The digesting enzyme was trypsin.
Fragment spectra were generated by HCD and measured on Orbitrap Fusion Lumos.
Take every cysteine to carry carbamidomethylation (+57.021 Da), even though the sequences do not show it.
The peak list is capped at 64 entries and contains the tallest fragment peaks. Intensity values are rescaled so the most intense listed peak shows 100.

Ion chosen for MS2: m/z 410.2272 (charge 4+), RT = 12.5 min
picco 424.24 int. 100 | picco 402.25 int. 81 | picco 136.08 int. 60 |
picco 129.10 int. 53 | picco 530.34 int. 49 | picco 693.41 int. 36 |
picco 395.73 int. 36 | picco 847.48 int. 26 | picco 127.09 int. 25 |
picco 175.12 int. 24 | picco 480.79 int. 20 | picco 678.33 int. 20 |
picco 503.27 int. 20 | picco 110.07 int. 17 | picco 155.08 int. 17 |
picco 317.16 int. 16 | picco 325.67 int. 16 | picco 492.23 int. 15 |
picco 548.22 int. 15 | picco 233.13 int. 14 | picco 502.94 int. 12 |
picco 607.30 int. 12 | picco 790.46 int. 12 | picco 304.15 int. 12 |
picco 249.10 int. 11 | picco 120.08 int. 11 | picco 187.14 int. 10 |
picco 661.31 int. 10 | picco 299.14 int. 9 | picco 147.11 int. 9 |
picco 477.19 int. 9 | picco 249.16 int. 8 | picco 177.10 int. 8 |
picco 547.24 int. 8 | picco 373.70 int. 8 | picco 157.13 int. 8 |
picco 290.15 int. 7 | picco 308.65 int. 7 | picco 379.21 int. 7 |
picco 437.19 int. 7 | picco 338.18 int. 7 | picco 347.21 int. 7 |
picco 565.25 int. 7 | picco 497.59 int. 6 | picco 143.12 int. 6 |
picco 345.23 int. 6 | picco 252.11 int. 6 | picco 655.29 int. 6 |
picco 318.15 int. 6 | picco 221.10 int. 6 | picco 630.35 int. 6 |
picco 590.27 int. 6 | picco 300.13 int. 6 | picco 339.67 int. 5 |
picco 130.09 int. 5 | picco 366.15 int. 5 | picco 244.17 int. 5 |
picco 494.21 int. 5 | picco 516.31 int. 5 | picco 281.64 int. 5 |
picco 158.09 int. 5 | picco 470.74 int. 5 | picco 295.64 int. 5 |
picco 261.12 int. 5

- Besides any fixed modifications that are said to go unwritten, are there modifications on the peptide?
  No, none.

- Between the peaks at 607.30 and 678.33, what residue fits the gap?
  Gap: 71.03 | Match: alanine (A) | Residue mass: 71.04

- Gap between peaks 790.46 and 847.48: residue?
  Difference 57.02, in line with glycine (G) (residue mass 57.02).

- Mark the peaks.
  110.07  imm H
127.09  internal GP-28
136.08  imm Y
155.08  internal GP
158.09  y1-17
175.12  y1
233.13  internal PY-28
252.11  internal HN
261.12  internal PY
295.64  b5-17^2+
300.13  internal NNA
304.15  b5^2+
318.15  internal GPY
339.67  b6^2+
345.23  y3
347.21  y6^2+
366.15  internal HNN
379.21  b3
395.73  y7^2+
402.25  y4
424.24  y8^2+
437.19  internal HNNA
480.79  y9^2+
494.21  internal QHNN
516.31  y10^2+
530.34  y5
590.27  b5-17
607.30  b5
630.35  y12^2+
661.31  b6-17
678.33  b6
693.41  y6
790.46  y7
847.48  y8

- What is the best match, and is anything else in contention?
  IQHNNAIGPYKGGIR
ID confidence: 99%

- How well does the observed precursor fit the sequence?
  Calculation gives m/z 410.2272, hence an error of 0.0 ppm.

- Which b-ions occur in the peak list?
  b3, b5 and b6.

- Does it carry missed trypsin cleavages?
  Missed cleavage count: 1; located after K11.

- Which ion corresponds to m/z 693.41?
  mz=693.41; ion=y6; description=the last 6 residues (YKGGIR), charge 1+